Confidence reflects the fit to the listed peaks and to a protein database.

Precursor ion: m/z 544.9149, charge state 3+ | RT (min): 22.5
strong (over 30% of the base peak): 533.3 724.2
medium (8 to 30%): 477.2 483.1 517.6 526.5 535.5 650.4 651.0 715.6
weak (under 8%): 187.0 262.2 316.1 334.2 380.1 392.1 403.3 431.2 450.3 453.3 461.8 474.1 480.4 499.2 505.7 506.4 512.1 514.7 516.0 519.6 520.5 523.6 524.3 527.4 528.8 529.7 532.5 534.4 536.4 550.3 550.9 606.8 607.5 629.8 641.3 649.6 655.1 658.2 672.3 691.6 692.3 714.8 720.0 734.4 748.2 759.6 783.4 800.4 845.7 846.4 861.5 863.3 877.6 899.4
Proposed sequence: GEM[Oxidation]SLAEVQC[Carbamidomethyl]HLDK
How sure: 99%
Modified residues: oxidation on M3 and carbamidomethylation on C10; Molecular formula: C66H109N19O25S2; Bonds covered: 8 of 13
Fragment annotation:
187.0 → b2
262.2 → y2
316.1 → b3-H2O
334.2 → b3
450.3 → y7++
483.1 → y12+++
514.7 → y8++
606.8 → y10++
650.4 → y11++
672.3 → y5
724.2 → y12++
734.4 → b7
800.4 → y6

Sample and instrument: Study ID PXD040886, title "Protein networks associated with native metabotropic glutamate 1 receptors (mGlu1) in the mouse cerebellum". This one is from Mus musculus. Proteins were proteolysed with trypsin. Run on LTQ Orbitrap, fragmented with CID. Fragment masses are of low resolution, good to about 0.5 m/z.